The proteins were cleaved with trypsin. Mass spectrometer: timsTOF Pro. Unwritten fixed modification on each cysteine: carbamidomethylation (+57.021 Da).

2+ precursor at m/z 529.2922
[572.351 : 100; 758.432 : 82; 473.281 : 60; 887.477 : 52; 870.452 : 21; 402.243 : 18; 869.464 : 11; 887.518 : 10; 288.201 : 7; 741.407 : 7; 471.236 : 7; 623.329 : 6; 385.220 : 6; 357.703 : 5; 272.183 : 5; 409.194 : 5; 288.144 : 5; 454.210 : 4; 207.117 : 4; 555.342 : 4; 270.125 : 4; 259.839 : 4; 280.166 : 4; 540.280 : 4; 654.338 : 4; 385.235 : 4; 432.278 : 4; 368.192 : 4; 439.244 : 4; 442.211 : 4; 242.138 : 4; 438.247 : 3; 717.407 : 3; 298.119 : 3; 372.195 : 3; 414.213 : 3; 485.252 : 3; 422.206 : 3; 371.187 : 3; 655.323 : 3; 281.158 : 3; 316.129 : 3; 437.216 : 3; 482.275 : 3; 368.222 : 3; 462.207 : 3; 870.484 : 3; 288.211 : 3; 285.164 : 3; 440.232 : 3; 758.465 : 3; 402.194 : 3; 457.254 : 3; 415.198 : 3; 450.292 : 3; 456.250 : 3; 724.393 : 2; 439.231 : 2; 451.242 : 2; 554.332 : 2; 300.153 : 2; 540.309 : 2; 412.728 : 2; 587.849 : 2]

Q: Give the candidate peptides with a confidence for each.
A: GLEWVANIR - 0.99

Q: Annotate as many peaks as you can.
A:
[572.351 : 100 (y5); 758.432 : 82 (y6); 473.281 : 60 (y4); 887.477 : 52 (y7); 870.452 : 21 (y7-NH3); 402.243 : 18 (y3); 869.464 : 11 (y7-H2O); 887.518 : 10 (unknown); 288.201 : 7 (y2); 741.407 : 7 (y6-NH3); 471.236 : 7 (internal WVAN); 623.329 : 6 (unknown); 385.220 : 6 (y3-NH3); 357.703 : 5 (unknown); 272.183 : 5 (unknown); 409.194 : 5 (unknown); 288.144 : 5 (unknown); 454.210 : 4 (unknown); 207.117 : 4 (unknown); 555.342 : 4 (unknown); 270.125 : 4 (unknown); 259.839 : 4 (unknown); 280.166 : 4 (unknown); 540.280 : 4 (unknown); 654.338 : 4 (unknown); 385.235 : 4 (unknown); 432.278 : 4 (unknown); 368.192 : 4 (unknown); 439.244 : 4 (unknown); 442.211 : 4 (unknown); 242.138 : 4 (unknown); 438.247 : 3 (unknown); 717.407 : 3 (unknown); 298.119 : 3 (internal EW-H2O); 372.195 : 3 (unknown); 414.213 : 3 (unknown); 485.252 : 3 (unknown); 422.206 : 3 (unknown); 371.187 : 3 (unknown); 655.323 : 3 (unknown); 281.158 : 3 (unknown); 316.129 : 3 (internal EW); 437.216 : 3 (unknown); 482.275 : 3 (unknown); 368.222 : 3 (unknown); 462.207 : 3 (unknown); 870.484 : 3 (unknown); 288.211 : 3 (unknown); 285.164 : 3 (unknown); 440.232 : 3 (unknown); 758.465 : 3 (unknown); 402.194 : 3 (unknown); 457.254 : 3 (unknown); 415.198 : 3 (internal EWV); 450.292 : 3 (unknown); 456.250 : 3 (y4-NH3); 724.393 : 2 (unknown); 439.231 : 2 (unknown); 451.242 : 2 (unknown); 554.332 : 2 (unknown); 300.153 : 2 (b3); 540.309 : 2 (unknown); 412.728 : 2 (unknown); 587.849 : 2 (unknown)]

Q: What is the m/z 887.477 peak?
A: m/z 887.477 represents y7, namely the last 7 residues (EWVANIR), charge 1+.

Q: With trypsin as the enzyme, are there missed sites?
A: Count: 0.

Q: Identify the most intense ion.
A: The annotation at m/z 572.351 is y5, which stands for the last 5 residues (VANIR), charge 1+.